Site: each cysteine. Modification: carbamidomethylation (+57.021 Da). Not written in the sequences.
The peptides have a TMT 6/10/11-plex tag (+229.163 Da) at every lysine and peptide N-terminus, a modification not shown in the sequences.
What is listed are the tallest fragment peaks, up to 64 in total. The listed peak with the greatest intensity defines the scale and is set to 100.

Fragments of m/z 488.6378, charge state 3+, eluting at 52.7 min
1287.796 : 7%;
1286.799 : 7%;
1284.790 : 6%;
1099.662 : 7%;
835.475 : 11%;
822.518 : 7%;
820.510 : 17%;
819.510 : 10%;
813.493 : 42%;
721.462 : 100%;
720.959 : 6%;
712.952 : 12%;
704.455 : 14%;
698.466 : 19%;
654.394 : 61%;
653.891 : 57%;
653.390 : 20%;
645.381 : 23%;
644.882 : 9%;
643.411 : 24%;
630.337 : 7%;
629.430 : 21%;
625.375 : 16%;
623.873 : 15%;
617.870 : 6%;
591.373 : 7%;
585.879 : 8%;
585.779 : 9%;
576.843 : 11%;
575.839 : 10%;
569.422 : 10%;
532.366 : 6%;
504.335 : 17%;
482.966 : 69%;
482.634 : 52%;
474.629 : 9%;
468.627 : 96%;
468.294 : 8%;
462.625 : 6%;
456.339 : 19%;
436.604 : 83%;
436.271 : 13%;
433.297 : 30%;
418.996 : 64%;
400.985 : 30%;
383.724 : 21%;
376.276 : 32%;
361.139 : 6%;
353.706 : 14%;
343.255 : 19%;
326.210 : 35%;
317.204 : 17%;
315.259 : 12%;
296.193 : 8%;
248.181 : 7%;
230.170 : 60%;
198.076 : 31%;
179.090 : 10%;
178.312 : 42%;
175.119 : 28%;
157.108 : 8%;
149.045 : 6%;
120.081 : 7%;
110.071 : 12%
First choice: LLIEDKPR, carrying a sodium ion in place of a proton (+21.982 Da) at an undetermined site (0.75)
Annotated peaks:
175.119,y1
629.430,y3
383.724,y4^2
343.255,b1
456.339,b2
569.422,b3
698.466,b4
835.475,b5
157.108,y1-18
315.259,a1
482.634,precursor-18^3
482.966,precursor-17^3
230.170,cleaved tag

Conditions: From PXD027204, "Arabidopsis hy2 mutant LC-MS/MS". Taxon: Arabidopsis thaliana. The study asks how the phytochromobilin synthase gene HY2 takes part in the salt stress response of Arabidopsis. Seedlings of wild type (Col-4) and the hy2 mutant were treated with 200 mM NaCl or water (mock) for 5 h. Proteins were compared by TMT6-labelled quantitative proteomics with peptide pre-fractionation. Recorded for this sample: strain: Col-4; material: seedlings; genotype: wild type; medium: half-strength Murashige and Skoog, 1% sucrose, agar; fraction: 5. The enzyme used for digestion was trypsin. Tandem mass spectra were obtained on Orbitrap Fusion Lumos by means of HCD fragmentation.